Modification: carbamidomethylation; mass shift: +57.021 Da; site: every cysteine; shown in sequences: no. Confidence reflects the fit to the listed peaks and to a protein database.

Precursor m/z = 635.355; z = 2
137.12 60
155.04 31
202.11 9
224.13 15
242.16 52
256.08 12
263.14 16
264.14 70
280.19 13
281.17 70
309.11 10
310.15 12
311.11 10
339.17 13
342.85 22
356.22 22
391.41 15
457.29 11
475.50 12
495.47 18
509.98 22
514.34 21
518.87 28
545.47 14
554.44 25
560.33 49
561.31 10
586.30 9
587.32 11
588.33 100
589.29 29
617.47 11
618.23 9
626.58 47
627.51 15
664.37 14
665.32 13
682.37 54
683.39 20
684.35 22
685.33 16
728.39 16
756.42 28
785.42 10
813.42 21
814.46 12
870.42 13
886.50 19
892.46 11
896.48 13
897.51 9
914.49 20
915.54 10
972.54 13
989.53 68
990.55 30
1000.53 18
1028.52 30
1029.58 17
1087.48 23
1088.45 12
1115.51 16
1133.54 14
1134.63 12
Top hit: NR(+10)PPLPAGTNSK(+8) 0.99
PTMs: a heavy SILAC label on R2 and a heavy SILAC label on K12 | Formula: C41[13C]12H90N12[15N]6O17 | Calculated monoisotopic mass: 1268.6956 Da | Cleavages seen: 8 of 11 | Protein: Lamina-associated polypeptide 2, isoform alpha (TMPO, P42166) | Residues: 49-60 | Residues whose order the peaks leave open: N1-R2, P4-L5, P6-A7
Interpreted peaks:
137.12 60 y1-H2O
155.04 31 y1
202.11 9 n/a
224.13 15 y2-H2O
242.16 52 y2
256.08 12 n/a
263.14 16 b2-H2O
264.14 70 b2-NH3
280.19 13 n/a
281.17 70 b2
309.11 10 n/a
310.15 12 n/a
311.11 10 n/a
339.17 13 y3-NH3
342.85 22 n/a
356.22 22 y3
391.41 15 n/a
457.29 11 y4 or b4-H2O
475.50 12 n/a
495.47 18 y10++
509.98 22 n/a
514.34 21 y5
518.87 28 n/a
545.47 14 n/a
554.44 25 n/a
560.33 49 a5
561.31 10 n/a
586.30 9 n/a
587.32 11 n/a
588.33 100 b5
589.29 29 b5 isotope
617.47 11 n/a
618.23 9 n/a
626.58 47 prec-H2O++
627.51 15 n/a
664.37 14 y7-H2O
665.32 13 n/a
682.37 54 y7
683.39 20 y7 isotope
684.35 22 n/a
685.33 16 n/a
728.39 16 a7
756.42 28 b7
785.42 10 a8
813.42 21 b8
814.46 12 b8 isotope
870.42 13 n/a
886.50 19 a9
892.46 11 y9
896.48 13 b9-H2O
897.51 9 n/a
914.49 20 b9
915.54 10 b9 isotope
972.54 13 y10-NH3
989.53 68 y10
990.55 30 y10 isotope
1000.53 18 a10
1028.52 30 b10
1029.58 17 b10 isotope
1087.48 23 n/a
1088.45 12 n/a
1115.51 16 b11
1133.54 14 n/a
1134.63 12 n/a

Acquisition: Source organism: Homo sapiens. Instrument = Orbitrap Fusion. Fragments were measured at unit resolution, so match them within 0.5 m/z.